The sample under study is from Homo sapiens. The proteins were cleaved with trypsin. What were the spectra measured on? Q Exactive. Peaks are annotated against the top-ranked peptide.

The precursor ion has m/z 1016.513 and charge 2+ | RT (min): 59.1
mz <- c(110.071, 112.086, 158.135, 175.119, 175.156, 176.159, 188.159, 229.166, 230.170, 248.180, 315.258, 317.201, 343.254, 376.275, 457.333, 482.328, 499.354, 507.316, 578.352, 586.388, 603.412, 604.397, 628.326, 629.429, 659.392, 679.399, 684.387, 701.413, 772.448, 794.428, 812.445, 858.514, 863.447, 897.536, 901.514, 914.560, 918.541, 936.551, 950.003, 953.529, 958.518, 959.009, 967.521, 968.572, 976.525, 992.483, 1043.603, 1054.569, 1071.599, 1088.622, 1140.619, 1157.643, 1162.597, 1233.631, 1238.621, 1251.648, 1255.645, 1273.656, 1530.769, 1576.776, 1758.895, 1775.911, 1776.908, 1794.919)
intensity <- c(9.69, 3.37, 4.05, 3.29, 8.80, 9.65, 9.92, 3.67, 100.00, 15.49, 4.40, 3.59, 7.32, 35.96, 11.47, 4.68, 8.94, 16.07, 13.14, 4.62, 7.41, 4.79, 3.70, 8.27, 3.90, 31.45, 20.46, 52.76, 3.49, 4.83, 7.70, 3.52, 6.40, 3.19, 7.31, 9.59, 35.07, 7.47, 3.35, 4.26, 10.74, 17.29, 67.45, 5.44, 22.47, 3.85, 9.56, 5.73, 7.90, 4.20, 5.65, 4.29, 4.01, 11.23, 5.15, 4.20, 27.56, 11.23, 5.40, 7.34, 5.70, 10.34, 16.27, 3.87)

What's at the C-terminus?
That is lysine (K).

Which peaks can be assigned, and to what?
230.170 cleaved tag, 967.521 prec-H3PO4++, 701.413 b4, 376.275 y1, 679.399 y4, 1255.645 b10-H3PO4, 684.387 b4-NH3, 507.316 y2, 578.352 y3, 1233.631 y10-H3PO4, 1043.603 a8, 499.354 b2, 1071.599 b8, 812.445 b6-NH3, 343.254 b1, 863.447 y6-H3PO4, 1054.569 b8-NH3, 1140.619 b9-H3PO4, 794.428 y5, 482.328 b2-NH3, 586.388 b3, 315.258 a1, 1162.597 y9-H3PO4, 992.483 y7-H3PO4, 628.326 b10-H3PO4++, 772.448 b5, 112.086 imm. R-NH3

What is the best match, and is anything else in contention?
[TMT6plex]-LRSDAGLES[Phospho]DTAMK[TMT6plex]
How sure: 0.98

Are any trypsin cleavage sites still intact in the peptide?
1, on the C-terminal side of R2.